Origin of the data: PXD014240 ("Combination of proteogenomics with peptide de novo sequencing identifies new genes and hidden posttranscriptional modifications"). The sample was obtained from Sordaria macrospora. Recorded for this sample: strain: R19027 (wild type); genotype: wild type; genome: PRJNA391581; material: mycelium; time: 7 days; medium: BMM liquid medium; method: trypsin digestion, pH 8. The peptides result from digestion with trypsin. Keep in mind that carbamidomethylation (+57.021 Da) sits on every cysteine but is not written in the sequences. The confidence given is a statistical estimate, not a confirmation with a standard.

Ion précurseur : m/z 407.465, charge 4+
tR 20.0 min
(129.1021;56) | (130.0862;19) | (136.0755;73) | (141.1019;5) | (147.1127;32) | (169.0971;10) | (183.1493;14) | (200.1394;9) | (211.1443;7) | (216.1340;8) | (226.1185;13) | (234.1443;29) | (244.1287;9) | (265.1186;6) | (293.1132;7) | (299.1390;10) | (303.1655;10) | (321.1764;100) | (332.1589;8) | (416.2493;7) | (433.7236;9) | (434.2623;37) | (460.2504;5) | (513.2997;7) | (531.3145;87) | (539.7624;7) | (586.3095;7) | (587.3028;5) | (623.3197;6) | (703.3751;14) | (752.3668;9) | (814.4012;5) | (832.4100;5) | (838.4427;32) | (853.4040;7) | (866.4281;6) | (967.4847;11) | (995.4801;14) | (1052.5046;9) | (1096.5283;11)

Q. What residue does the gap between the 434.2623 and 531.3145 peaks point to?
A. Taking the difference yields 97.0522, in agreement with proline (P), residue mass 97.0528.

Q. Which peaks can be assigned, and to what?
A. 147.1127 [y(1) +K], 234.1443 [y(2) +S], 321.1764 [y(3) +S], 434.2623 [y(4) +L], 531.3145 [y(5) +P], 244.1287 [b(2) +DK], 703.3751 [b(6)], 433.7236 [b(7)(2+) +Y], 995.4801 [b(8) +E], 1096.5283 [b(9) +T], 129.1021 [y(1)-18], 130.0862 [y(1)-17], 303.1655 [y(3)-18], 416.2493 [y(4)-18], 513.2997 [y(5)-18], 226.1185 [b(2)-18], 539.7624 [b(9)-18(2+)], 216.1340 [a(2)], 967.4847 [a(8)], 141.1019 [int PA-28], 169.0971 [int PA], 183.1493 [int PL-28], 211.1443 [int PL], 265.1186 [int YE-28], 293.1132 [int YE], 332.1589 [int PAY], 136.0755 [imm(Y)]

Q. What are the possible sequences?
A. DKKPAYYETPLSSK [confident]

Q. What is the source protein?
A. Glucose-methanol-choline oxidoreductase N-terminal domain-containing protein (SMACR_05626, A0A8S8ZNN4), residues 248 to 261.

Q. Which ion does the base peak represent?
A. It is y(3) at m/z 321.1764: the last 3 residues (SSK), charge 1+.